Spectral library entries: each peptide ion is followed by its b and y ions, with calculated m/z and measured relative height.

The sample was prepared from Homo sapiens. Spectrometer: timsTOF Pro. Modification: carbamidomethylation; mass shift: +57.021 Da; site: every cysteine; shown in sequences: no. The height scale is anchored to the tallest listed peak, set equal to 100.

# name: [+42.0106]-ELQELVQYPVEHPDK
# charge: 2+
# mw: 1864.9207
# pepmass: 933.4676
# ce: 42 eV
# mz,Height (%),ion
359.193,29.0,y3
413.203,50.0,b3
496.251,47.9,y4
542.246,100.0,b4
625.294,25.3,y5
655.330,59.1,b5
754.398,33.3,b6
821.415,52.7,y7
882.457,11.3,b7
984.479,63.4,y8
1045.520,26.3,b8
1112.537,41.9,y9
1211.605,42.5,y10
1324.690,12.9,y11
1453.732,25.8,y12
1507.743,22.6,b12
//

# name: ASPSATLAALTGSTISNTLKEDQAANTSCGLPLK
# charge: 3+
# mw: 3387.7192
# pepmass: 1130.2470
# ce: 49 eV
# mz,Height (%),ion
357.250,56.1,y3
414.198,51.4,b5
470.334,30.8,y4
515.246,90.7,b6
527.355,84.1,y5
566.295,48.6,y11++
628.330,53.3,b7
687.386,31.8,y6
699.367,9.3,b8
770.404,66.4,b9
774.418,44.8,y7
875.466,42.1,y8
883.488,40.2,b10
984.536,81.3,b11
989.508,9.3,y9
1041.557,47.7,b12
1060.546,37.4,y10
1129.579,52.3,b23++
1131.076,42.1,y21++
1131.583,25.2,y11
1174.592,62.6,y22++
1200.616,65.4,b25++
1203.103,29.9,y23++
1253.626,100.0,y24++
1310.168,93.5,y25++
1345.687,40.2,y26++
1381.205,48.6,y27++
1488.271,42.1,y29++
1615.832,20.6,y32++
//

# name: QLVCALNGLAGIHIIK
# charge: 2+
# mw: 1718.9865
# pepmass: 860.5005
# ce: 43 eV
# mz,Height (%),ion
242.150,60.0,b2
501.249,11.8,b4
510.340,12.9,y4
572.286,32.9,b5
680.445,11.8,y6
685.370,52.9,b6
751.482,88.2,y7
799.413,100.0,b7
856.435,45.9,b8
864.567,82.4,y8
921.588,71.8,y9
1035.631,27.1,y10
1148.715,25.9,y11
1219.752,62.4,y12
1379.783,28.2,y13
//